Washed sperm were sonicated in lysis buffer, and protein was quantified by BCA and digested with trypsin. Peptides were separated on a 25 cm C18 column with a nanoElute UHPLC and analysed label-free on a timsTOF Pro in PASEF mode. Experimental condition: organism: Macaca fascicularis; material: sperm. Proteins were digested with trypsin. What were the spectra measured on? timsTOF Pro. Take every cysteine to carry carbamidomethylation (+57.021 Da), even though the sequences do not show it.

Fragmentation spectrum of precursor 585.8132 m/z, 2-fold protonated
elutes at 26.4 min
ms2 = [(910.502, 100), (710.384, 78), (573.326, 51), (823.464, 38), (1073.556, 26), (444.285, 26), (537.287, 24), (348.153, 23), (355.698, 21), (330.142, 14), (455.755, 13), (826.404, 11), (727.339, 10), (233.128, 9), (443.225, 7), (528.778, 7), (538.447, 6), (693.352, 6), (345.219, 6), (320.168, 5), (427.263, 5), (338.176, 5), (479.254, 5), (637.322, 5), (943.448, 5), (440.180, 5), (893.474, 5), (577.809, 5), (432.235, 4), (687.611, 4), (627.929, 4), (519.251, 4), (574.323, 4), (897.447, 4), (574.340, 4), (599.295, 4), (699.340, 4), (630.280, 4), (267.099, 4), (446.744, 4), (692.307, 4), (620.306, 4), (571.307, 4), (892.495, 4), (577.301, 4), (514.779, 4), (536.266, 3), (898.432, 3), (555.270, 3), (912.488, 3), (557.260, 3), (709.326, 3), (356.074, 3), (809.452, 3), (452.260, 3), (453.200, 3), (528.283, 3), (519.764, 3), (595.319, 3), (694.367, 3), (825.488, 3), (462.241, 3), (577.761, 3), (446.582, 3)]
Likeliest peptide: PYSLHEVAVR (99%)
Error: -6.4 ppm
Cleavages seen: 8 of 9
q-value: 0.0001
Measured neutral mass: 1169.612 Da
Termini: one end was not made by the enzyme
Order not shown by the fragments: V9-R10
Marked peaks: 910.502 (y8); 710.384 (y6); 573.326 (y5); 823.464 (y7); 1073.556 (y9); 444.285 (y4); 537.287 (y9^2); 348.153 (b3); 355.698 (y6^2); 330.142 (b3-18); 455.755 (y8^2); 826.404 (b7); 727.339 (b6); 233.128 (a2); 443.225 (b4-18); 528.778 (y9-17^2); 693.352 (y6-17); 345.219 (y3); 427.263 (y4-17); 479.254 (internal-LHEV); 893.474 (y8-17); 897.447 (b8); 699.340 (a6); 446.744 (y8-18^2); 892.495 (y8-18); 577.301 (p-17^2); 709.326 (b6-18); 528.283 (y9-18^2)